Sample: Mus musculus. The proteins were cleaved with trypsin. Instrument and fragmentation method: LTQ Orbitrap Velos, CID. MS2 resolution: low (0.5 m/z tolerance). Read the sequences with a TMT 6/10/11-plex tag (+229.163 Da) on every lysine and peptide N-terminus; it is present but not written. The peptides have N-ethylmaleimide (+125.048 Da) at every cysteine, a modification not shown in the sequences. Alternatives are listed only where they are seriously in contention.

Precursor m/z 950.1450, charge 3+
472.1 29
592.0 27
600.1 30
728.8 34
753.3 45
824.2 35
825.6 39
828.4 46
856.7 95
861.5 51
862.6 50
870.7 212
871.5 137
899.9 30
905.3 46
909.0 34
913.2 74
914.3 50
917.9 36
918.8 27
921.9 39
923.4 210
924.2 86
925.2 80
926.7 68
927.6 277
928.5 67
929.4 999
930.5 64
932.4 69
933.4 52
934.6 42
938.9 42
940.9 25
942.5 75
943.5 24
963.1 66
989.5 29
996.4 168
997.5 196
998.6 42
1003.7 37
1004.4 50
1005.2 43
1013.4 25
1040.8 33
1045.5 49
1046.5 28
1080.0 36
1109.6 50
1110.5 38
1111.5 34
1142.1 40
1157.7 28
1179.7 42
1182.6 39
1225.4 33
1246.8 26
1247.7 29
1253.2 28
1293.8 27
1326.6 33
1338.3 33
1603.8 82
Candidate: ELNNQNPWTFEHIATANM[+15.9949]FGIR
How sure: very strong, 99%
Other contenders: none found
PTMs: oxidation on M18 | Monoisotopic mass: 2847.3965 Da | Precursor mass error: +5.8 ppm | Explained intensity: 16% | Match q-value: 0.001 | Source protein: Large ribosomal subunit protein uL16m (Mrpl16, Q99N93) | Measured neutral mass: 2847.413 Da | Residues the ladder does not order: E1-Q5, P7-W8, F10-E11, A14-A16, N17-R22
Fragment assignments: 870.7 [b12++], 996.4 [y9+], 942.5 [b6+], 1109.6 [y10+], 828.4 [b5+], 753.3 [y6+], 1110.5 [y10+ iso1], 1225.4 [b8+], 1326.6 [b9+], 1246.8 [y11+], 943.5 [b6+ iso1]